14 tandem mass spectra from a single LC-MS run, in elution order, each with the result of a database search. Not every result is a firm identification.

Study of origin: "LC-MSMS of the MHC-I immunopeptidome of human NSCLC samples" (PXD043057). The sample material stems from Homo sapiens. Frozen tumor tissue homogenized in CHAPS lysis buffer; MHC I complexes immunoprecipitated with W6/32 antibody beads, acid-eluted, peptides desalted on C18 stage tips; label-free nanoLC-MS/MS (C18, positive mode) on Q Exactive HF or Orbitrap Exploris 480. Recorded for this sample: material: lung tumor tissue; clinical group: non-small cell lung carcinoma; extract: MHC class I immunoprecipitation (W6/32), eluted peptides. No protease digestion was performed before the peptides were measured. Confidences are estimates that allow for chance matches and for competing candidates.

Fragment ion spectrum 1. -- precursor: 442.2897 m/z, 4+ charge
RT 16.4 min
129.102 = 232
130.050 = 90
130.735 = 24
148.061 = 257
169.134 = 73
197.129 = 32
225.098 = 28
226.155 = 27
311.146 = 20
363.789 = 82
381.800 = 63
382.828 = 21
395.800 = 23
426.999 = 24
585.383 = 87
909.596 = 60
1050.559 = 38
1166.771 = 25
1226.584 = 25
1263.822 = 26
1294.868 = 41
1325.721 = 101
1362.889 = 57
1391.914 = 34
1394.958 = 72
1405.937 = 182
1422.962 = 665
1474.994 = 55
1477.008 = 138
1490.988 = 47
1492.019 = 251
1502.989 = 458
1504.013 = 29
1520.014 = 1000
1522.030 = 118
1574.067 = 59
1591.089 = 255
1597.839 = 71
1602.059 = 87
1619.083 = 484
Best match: KKKKNKKKKSPVPVE
Assignment confidence: good, 90%
Mods: none; Explained intensity: 76%
Peak annotations:
- y1, 148.061
- b2^2, 129.102
- b12, 1422.962
- b13, 1520.014
- b14, 1619.083
- y1-H2O, 130.050
- b12-NH3, 1405.937
- b13-NH3, 1502.989
- b14-NH3, 1602.059
- a12, 1394.958
- a13, 1492.019
- a14, 1591.089
- PV-CO internal, 169.134
- PV internal, 197.129

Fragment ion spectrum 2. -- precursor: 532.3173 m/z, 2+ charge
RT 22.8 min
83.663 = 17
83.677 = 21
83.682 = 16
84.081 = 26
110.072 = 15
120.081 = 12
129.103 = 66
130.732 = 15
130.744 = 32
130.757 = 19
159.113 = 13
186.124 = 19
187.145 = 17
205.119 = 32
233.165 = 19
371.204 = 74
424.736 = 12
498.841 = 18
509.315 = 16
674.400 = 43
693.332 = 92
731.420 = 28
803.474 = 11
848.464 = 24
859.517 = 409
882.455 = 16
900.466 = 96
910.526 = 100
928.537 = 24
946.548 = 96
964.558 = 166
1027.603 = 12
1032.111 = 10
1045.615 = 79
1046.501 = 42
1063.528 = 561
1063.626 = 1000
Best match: FIREKGKSV
Assignment confidence: firm, 99%
Mods: none; Explained intensity: 52%
Peak annotations:
- y2, 205.119
- y7, 803.474
- b5, 674.400
- b6, 731.420
- b7, 859.517
- b8, 946.548
- b8-H2O, 928.537
- a2, 233.165
- precursor, 1063.626
- K-NH3 immonium, 84.081
- F immonium, 120.081

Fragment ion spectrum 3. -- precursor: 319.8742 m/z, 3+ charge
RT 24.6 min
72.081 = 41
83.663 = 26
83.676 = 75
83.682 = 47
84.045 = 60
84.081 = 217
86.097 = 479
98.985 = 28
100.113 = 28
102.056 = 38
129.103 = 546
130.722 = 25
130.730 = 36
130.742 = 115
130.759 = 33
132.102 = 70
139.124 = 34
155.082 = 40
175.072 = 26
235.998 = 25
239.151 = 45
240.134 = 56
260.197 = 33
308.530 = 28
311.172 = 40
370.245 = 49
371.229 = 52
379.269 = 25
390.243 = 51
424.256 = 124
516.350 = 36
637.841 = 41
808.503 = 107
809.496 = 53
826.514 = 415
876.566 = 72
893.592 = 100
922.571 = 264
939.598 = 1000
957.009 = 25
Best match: EAKIKQKL
Assignment confidence: firm, 98%
Mods: none; Explained intensity: 38%
Peak annotations:
- y1, 132.102
- y2, 260.197
- y4, 516.350
- y6^2, 379.269
- b7, 826.514
- y3-H2O, 370.245
- y3-NH3, 371.229
- b3-H2O, 311.172
- b4-H2O, 424.256
- b7-H2O, 808.503
- a1, 102.056
- E-H2O immonium, 84.045
- K-NH3 immonium, 84.081
- L/I immonium, 86.097

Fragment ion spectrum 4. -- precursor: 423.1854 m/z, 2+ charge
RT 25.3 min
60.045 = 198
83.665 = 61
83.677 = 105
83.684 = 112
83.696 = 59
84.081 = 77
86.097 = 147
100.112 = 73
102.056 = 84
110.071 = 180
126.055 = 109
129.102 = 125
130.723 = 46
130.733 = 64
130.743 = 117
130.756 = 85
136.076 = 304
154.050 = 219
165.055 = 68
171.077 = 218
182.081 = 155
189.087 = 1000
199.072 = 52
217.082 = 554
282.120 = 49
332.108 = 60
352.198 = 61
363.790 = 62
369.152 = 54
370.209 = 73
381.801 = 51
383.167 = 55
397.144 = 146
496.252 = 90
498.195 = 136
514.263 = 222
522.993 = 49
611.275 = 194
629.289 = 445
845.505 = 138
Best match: SEDGSHTL
Assignment confidence: good, 90%
Mods: none; Explained intensity: 59%
Peak annotations:
- y3, 370.209
- y5, 514.263
- y6, 629.289
- b2, 217.082
- b3, 332.108
- y3-H2O, 352.198
- y5-H2O, 496.252
- y6-H2O, 611.275
- b2-H2O, 199.072
- a1, 60.045
- a2, 189.087
- GSH internal, 282.120
- GSHT internal, 383.167
- DGSH internal, 397.144
- L/I immonium, 86.097
- E immonium, 102.056
- H immonium, 110.071

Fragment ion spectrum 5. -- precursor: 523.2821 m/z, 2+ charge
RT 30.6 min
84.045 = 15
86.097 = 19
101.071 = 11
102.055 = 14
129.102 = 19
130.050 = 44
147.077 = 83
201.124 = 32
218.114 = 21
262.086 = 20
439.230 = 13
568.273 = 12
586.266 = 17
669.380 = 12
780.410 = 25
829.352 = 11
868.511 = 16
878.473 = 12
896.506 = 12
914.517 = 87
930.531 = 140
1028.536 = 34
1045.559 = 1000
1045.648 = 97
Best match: DIQRRQVM
Assignment confidence: good, 90%
Mods: none; Explained intensity: 73%
Peak annotations:
- y7, 930.531
- b5, 669.380
- b7, 896.506
- b6-NH3, 780.410
- a2, 201.124
- a7, 868.511
- precursor, 1045.559
- Q-NH3 immonium, 84.045
- L/I immonium, 86.097
- Q immonium, 101.071

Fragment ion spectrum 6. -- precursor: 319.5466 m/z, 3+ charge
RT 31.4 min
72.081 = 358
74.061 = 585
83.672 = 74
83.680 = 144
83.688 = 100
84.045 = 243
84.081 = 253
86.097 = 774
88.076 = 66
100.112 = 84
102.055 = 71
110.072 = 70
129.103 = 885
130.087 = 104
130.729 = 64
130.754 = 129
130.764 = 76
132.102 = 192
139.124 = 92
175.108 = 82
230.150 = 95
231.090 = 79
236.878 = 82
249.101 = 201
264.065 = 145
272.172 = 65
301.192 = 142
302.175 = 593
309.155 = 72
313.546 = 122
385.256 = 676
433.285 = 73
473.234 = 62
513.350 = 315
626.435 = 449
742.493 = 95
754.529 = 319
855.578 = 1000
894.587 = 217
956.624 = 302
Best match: TTKIKPRL
Assignment confidence: good, 95%
Mods: none; Explained intensity: 54%
Peak annotations:
- y1, 132.102
- y3, 385.256
- y4, 513.350
- y5, 626.435
- y6, 754.529
- y7, 855.578
- a1, 74.061
- a2, 175.108
- precursor-H2O^3, 313.546
- precursor, 956.624
- TK internal, 230.150
- K-NH3 immonium, 84.081
- L/I immonium, 86.097

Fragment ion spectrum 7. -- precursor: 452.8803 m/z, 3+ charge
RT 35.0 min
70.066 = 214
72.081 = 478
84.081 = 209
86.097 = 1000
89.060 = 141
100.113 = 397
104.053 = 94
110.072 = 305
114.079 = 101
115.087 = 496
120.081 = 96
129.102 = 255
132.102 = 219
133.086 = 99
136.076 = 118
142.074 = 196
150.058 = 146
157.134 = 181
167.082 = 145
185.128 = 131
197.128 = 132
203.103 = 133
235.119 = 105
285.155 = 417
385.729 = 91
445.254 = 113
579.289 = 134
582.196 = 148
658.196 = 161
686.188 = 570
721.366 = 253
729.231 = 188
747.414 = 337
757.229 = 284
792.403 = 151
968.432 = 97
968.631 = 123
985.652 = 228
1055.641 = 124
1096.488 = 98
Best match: KELDEEHSQEL
Assignment confidence: good, 90%
Mods: none; Explained intensity: 23%
Peak annotations:
- y1, 132.102
- b8, 968.432
- b9, 1096.488
- b4-NH3^2, 235.119
- K-NH3 immonium, 84.081
- L/I immonium, 86.097
- H immonium, 110.072

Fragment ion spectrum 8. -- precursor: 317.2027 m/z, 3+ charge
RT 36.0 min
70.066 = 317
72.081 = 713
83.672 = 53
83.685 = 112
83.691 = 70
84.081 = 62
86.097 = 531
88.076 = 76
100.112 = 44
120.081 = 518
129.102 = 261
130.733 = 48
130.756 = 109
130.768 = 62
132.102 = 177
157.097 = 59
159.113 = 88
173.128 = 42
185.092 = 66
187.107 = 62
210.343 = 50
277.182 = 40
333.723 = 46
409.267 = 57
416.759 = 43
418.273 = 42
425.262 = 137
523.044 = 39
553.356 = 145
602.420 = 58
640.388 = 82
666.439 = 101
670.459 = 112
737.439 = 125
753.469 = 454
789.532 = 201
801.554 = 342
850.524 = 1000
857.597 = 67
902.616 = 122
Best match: VPSLKHRL
Assignment confidence: fair, 80%
Other possibilities: SPVLKRHL [speculative, 15%]
More than one sequence is compatible with the scan.
Peak annotations under the best match:
- y1, 132.102
- y3, 425.262
- y4, 553.356
- y4^2, 277.182
- y5, 666.439
- y5^2, 333.723
- y6, 753.469
- y7, 850.524
- y7-H2O^2, 416.759
- PS-CO internal, 157.097
- PS internal, 185.092
- P immonium, 70.066
- V immonium, 72.081
- K-NH3 immonium, 84.081
- L/I immonium, 86.097

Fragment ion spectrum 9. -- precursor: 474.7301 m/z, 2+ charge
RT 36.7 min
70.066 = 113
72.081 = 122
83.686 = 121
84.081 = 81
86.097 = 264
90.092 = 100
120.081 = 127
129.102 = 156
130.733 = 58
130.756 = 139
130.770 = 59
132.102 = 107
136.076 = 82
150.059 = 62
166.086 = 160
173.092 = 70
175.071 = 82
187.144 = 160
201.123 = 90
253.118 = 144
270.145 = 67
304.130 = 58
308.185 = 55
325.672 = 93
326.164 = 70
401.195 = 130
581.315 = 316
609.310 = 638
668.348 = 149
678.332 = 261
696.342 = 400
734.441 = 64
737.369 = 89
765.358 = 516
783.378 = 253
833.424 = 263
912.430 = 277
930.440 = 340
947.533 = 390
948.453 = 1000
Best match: DLRSHSSF
Assignment confidence: firm, 99%
Mods: none; Explained intensity: 60%
Peak annotations:
- y1, 166.086
- y2, 253.118
- y7, 833.424
- b5, 609.310
- b6, 696.342
- b7, 783.378
- b6-H2O, 678.332
- b7-H2O, 765.358
- a2, 201.123
- a5, 581.315
- a6, 668.348
- precursor, 948.453
- SS internal, 175.071
- L/I immonium, 86.097
- F immonium, 120.081

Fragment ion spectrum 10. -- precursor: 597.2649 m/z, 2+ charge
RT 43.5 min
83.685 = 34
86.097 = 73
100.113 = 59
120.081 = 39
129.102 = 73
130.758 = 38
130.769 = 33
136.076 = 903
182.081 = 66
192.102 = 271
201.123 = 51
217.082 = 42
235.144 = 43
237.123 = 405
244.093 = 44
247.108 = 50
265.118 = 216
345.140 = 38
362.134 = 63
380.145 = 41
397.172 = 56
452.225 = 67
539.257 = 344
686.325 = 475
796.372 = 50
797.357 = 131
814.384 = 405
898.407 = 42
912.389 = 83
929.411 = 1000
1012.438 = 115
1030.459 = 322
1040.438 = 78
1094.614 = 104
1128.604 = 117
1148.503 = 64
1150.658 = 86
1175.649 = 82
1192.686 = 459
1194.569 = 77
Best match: YTDQFSRNY
Assignment confidence: firm, 99%
Mods: none; Explained intensity: 72%
Peak annotations:
- y1, 182.081
- y3, 452.225
- y4, 539.257
- y5, 686.325
- y6, 814.384
- y7, 929.411
- y8, 1030.459
- b2, 265.118
- b3, 380.145
- b7, 898.407
- y6-H2O, 796.372
- y6-NH3, 797.357
- y7-NH3, 912.389
- b2-H2O, 247.108
- b3-H2O, 362.134
- a2, 237.123
- TD internal, 217.082
- DQ internal, 244.093
- TDQ internal, 345.140
- F immonium, 120.081
- Y immonium, 136.076

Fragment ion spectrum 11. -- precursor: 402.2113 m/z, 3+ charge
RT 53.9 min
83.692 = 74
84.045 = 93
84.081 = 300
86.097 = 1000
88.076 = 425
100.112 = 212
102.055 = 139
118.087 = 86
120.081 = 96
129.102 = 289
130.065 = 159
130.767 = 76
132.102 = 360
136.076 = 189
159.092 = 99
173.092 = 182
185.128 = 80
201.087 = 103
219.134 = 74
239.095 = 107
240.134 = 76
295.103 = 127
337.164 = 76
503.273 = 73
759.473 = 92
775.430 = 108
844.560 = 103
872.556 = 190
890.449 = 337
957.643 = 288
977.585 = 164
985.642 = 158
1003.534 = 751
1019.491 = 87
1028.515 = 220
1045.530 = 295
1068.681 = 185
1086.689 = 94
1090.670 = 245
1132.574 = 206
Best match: KEVEEKGSWL
Assignment confidence: tentative, 60%
Other possibilities: something unlisted [tentative, 40%]
Peak annotations:
- y1, 132.102
- b2-H2O, 240.134
- E-H2O immonium, 84.045
- K-NH3 immonium, 84.081
- L/I immonium, 86.097
- E immonium, 102.055
- W immonium, 159.092

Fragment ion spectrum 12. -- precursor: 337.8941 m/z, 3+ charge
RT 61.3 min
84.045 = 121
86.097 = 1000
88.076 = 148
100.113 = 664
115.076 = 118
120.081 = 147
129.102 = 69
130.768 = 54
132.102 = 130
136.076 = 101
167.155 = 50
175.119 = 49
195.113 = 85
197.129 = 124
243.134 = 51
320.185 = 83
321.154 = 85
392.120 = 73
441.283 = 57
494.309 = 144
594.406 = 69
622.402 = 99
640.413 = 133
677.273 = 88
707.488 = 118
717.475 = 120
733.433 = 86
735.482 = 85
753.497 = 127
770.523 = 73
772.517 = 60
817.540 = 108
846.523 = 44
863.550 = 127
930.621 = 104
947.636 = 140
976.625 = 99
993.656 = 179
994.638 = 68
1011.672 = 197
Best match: QLLRKIQL
Assignment confidence: good, 90%
Mods: none; Explained intensity: 42%
Peak annotations:
- y1, 132.102
- y6, 770.523
- y2-NH3, 243.134
- y5-NH3, 640.413
- y6-NH3, 753.497
- b4-NH3, 494.309
- b5-NH3, 622.402
- b6-NH3, 735.482
- b7-NH3, 863.550
- precursor, 1011.672
- Q-NH3 immonium, 84.045
- L/I immonium, 86.097

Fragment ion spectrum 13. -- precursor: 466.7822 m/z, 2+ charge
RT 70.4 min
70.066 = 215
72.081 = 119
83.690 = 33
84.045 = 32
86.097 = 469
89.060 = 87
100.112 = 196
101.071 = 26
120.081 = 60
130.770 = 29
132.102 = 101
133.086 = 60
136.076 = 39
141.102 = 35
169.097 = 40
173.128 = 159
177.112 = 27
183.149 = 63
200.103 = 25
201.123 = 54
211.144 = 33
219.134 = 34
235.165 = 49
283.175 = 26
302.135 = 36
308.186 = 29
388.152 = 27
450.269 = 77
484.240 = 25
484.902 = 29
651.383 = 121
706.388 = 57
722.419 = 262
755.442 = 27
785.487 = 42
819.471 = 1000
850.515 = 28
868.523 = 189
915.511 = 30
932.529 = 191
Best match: LPALRYSL
Assignment confidence: firm, 98%
Mods: none; Explained intensity: 59%
Peak annotations:
- y1, 132.102
- y2, 219.134
- y5, 651.383
- y6, 722.419
- y7, 819.471
- b2, 211.144
- y2-H2O, 201.123
- a2, 183.149
- PA-CO internal, 141.102
- PA internal, 169.097
- P immonium, 70.066
- L/I immonium, 86.097
- Y immonium, 136.076

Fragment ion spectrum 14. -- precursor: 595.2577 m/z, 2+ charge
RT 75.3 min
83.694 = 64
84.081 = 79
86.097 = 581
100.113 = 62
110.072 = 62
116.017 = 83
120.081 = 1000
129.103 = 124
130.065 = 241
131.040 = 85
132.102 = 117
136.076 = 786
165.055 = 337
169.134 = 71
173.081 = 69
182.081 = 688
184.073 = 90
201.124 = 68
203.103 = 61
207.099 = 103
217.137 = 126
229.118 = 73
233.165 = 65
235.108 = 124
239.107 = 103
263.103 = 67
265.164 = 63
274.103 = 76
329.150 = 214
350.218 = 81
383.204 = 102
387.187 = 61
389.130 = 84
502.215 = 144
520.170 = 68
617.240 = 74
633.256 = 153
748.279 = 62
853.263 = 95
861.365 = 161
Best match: IMDSGELDFY
Assignment confidence: good, 90%
Mods: none; Explained intensity: 63%
Peak annotations:
- y1, 182.081
- y2, 329.150
- b6, 633.256
- b8, 861.365
- a2, 217.137
- LD-CO internal, 201.124
- LD internal, 229.118
- DF-CO internal, 235.108
- DF internal, 263.103
- SGE internal, 274.103
- SGEL internal, 387.187
- DSGE internal, 389.130
- L/I immonium, 86.097
- F immonium, 120.081
- Y immonium, 136.076